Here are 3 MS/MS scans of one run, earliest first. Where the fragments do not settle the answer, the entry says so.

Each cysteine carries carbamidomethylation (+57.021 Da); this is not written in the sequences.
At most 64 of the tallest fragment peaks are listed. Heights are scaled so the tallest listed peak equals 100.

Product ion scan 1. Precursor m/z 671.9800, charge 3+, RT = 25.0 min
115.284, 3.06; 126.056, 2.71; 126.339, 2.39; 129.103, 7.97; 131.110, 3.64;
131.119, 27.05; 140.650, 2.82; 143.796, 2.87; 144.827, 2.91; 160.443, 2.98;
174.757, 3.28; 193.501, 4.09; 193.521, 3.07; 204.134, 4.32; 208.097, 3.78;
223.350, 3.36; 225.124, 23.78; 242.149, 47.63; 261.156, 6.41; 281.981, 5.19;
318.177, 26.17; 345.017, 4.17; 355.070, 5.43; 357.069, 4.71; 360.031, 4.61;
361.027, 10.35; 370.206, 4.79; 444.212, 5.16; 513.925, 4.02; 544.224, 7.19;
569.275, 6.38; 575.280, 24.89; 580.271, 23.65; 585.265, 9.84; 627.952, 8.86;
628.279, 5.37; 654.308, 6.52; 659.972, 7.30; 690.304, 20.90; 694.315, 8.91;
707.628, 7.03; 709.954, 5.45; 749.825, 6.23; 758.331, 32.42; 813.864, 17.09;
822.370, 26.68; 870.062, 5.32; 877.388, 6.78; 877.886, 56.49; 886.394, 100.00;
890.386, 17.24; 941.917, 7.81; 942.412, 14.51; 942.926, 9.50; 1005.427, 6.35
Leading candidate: LQQQQRPEDAEDGAEGGGK isolated at M+1, probability 0.90
PTMs: none
Elemental formula: C80H129N27O34
Taxon: Homo sapiens
Peak identities:
mz,ion
204.134,y2
261.156,y3
318.177,y4
575.280,y7
690.304,y8
890.386,y10
1005.427,y11
694.315,y14 2+
758.331,y15 2+
822.370,y16 2+
886.394,y17 2+
242.149,b2
370.206,b3
129.103,y1-H2O
749.825,y15-NH3 2+
813.864,y16-NH3 2+
877.388,y17-H2O 2+
877.886,y17-NH3 2+
941.917,y18-NH3 2+
225.124,b2-NH3
942.412,y18-NH3 2+ isotope

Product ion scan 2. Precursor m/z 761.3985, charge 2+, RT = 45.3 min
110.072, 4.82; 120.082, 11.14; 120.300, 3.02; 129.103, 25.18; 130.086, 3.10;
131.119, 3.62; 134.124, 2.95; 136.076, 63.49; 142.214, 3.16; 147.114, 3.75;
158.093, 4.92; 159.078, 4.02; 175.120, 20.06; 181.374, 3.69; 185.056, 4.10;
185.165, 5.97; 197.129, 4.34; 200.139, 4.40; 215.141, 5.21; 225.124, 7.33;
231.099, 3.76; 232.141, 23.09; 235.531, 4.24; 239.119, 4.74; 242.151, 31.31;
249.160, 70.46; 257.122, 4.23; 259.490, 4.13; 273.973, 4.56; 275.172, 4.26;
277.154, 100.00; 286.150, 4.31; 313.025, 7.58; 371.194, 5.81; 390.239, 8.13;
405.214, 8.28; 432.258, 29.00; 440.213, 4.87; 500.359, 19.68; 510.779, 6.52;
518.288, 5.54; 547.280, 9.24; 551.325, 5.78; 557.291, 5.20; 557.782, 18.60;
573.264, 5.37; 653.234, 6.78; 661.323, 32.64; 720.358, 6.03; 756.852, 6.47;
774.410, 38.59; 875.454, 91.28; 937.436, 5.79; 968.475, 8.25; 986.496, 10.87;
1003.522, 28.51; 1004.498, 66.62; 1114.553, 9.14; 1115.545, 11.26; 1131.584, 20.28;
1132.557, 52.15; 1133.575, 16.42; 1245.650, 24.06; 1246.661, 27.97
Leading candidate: LYLQQ[+0.9840]TLNDTVGR, probability 0.95
PTMs: deamidation on Q5
Elemental formula: C66H108N18O23
Taxon: Homo sapiens
Peak identities:
mz,ion
175.120,y1
232.141,y2
432.258,y4
547.280,y5
661.323,y6
774.410,y7
875.454,y8
1004.498,y9
1132.557,y10
1245.650,y11
277.154,b2
390.239,b3
518.288,b4
158.093,y1-NH3
986.496,y9-H2O
1114.553,y10-H2O
1115.545,y10-NH3
557.782,y10-H2O 2+
249.160,a2
197.129,int TL-H2O
215.141,int TL
231.099,int Q[+0.9840]T
242.151,int LQ
371.194,int LQQ[+0.9840]
405.214,int YLQ
136.076,immonium Y
1246.661,y11 isotope

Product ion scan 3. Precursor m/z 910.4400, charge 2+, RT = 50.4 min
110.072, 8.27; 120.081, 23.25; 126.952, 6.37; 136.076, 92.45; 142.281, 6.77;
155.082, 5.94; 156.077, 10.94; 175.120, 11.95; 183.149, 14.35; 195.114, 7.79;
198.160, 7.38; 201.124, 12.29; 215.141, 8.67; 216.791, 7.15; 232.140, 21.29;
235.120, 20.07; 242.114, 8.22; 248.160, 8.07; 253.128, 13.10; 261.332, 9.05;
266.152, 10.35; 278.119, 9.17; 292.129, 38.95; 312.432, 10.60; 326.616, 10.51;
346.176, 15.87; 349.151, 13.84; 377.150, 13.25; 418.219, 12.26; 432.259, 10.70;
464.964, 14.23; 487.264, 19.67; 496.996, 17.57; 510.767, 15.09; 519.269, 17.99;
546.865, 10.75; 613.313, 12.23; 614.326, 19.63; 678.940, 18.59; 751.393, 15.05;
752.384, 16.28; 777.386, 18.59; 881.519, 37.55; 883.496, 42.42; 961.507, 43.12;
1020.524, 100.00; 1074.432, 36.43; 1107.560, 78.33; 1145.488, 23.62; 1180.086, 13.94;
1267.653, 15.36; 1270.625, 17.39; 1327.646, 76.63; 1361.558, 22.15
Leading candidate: VTYQGYSPYQLTWGR isolated at M+1, probability 0.75 or VTYQ[+0.9840]GYSPYQLTWGR, probability 0.15
The 1 Da shift has two readings: isotope or deamidation.
Taxon: Homo sapiens
Peak identities (best match):
mz,ion
175.120,y1
232.140,y2
418.219,y3
519.269,y4
1020.524,y8
510.767,y8 2+
1107.560,y9
1270.625,y10
1327.646,y11
201.124,b2
346.176,b3-H2O
215.141,int LT
292.129,int YQ
349.151,int YQG
136.076,immonium Y

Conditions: Sample species: Homo sapiens. The protease here was trypsin. The data were collected using HCD fragmentation.